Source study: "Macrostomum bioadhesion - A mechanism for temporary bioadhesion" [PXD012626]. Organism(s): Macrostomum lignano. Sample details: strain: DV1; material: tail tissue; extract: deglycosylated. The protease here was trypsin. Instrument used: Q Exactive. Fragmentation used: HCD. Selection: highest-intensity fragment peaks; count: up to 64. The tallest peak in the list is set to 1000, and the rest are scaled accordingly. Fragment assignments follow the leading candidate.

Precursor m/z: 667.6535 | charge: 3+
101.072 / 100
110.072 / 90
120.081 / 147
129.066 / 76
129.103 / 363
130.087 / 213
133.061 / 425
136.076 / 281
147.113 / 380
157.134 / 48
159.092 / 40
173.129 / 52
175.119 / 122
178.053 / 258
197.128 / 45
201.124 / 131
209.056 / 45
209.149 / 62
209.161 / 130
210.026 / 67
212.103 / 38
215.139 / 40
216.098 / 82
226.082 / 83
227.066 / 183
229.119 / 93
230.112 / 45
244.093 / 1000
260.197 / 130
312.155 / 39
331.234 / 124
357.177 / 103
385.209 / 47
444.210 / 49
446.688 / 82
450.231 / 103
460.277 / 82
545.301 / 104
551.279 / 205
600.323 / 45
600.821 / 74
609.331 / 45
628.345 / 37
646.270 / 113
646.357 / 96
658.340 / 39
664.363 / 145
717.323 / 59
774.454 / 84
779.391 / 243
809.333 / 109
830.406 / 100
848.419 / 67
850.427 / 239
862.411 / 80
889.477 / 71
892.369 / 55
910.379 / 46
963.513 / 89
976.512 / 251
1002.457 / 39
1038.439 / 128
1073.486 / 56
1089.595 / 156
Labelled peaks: imm(Q) = 101.072, imm(Y) = 136.076, y1 = 175.119, b3-NH3 = 312.155, b4 = 444.210, b8-H2O 2+ = 446.688, y4 = 450.231, y5 = 551.279, b6 = 646.270, y6-H2O = 646.357, y6 = 664.363, b13-NH3 2+ = 717.323, y7 = 779.391, b7 = 809.333, y8 = 850.427, b8-H2O = 892.369, b8 = 910.379, y9 = 963.513, b9 = 1038.439
Best candidate: KAEDSDYTQLAN[Deamidated]LTSTSR (confidence 99%)
Chemical formula: C82H133N23O35 | Monoisotopic mass: 1999.9334 Da | Backbone bonds with an ion: 11 of 17 | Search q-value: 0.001 | Precursor neutral mass: 1999.939 Da | Order not fixed by the main ion series: K1-D4, S5-D6, S15-S17